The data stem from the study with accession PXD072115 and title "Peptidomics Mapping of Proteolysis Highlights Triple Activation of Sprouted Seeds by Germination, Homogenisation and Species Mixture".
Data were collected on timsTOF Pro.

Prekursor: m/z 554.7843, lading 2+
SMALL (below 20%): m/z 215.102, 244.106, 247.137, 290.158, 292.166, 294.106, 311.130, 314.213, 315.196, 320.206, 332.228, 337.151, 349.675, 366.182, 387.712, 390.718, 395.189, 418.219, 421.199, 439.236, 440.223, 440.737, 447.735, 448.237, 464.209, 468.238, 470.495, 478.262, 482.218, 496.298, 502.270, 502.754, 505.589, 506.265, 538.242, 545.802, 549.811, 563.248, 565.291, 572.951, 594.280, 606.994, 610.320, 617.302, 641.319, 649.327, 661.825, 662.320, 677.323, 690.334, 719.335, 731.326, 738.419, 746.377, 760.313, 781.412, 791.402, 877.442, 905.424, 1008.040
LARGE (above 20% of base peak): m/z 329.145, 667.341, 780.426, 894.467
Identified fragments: y6 (667.341), y7 (780.426), b3 (329.145), y8 (894.467), y8-NH3 (877.442), b2 (215.102), y5 (610.320), internal-GDYK (464.209), y8^2+ isotope (448.237), y8^2+ (447.735), b3-H2O (311.130), y3 (332.228), b8 (905.424), internal-YK (292.166), b7-NH3 (760.313), y6-H2O (649.327), b5-NH3 (482.218), y4-NH3 (478.262), y7^2+ (390.718)
Match: DVNLGDYKGK
Probability correct: 99%
Modified residues: none
Explained intensity: 60%
Bonds covered: 6 of 9
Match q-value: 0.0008
Neutral mass: 1107.554 Da
Termini: one end was not made by the enzyme
Order taken from the database: D1-V2, D6-Y7, G9-K10